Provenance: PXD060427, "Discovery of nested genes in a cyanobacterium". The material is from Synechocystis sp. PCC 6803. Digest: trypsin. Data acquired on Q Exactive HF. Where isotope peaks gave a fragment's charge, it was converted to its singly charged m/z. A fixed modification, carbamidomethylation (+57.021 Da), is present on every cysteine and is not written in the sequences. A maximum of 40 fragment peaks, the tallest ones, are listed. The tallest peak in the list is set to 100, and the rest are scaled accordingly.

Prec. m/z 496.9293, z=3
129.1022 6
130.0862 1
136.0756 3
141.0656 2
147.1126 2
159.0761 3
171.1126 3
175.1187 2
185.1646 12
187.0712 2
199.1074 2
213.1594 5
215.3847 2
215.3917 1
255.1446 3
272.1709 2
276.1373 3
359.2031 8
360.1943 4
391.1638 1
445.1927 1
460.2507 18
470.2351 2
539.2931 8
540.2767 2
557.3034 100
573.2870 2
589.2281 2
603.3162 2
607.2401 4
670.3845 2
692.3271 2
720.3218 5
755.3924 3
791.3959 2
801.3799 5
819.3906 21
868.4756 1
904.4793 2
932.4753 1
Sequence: LVM(ox)KDSEIPTSPR
Match confidence: high, 99%
Chemical formula: C63H109N17O22S; Calculated monoisotopic mass: 1487.7654 Da; Precursor error: +0.5 ppm; Explained intensity: 85%; Cleavages seen: 9 of 12; Protein match: Photosystem I reaction center subunit III (psaF, P29256); Stretches of unproven order: L1-V2, K4-D5, S6-E7
Peak annotations:
557.3034,y5
819.3906,b7
460.2507,y4
185.1646,a2
359.2031,y3
539.2931,y5-H2O
213.1594,b2
801.3799,b7-H2O
360.1943,b3
755.3924,b7-CH4SO
255.1446,y2-NH3
276.1373,int M(ox)K
171.1126,int PT-CO
603.3162,b5
791.3959,a7
670.3845,y6
272.1709,y2
199.1074,int PT
175.1187,y1
904.4793,a8
540.2767,y5-NH3
445.1927,int DSEI
868.4756,b8-CH4SO
391.1638,int M(ox)KD
932.4753,b8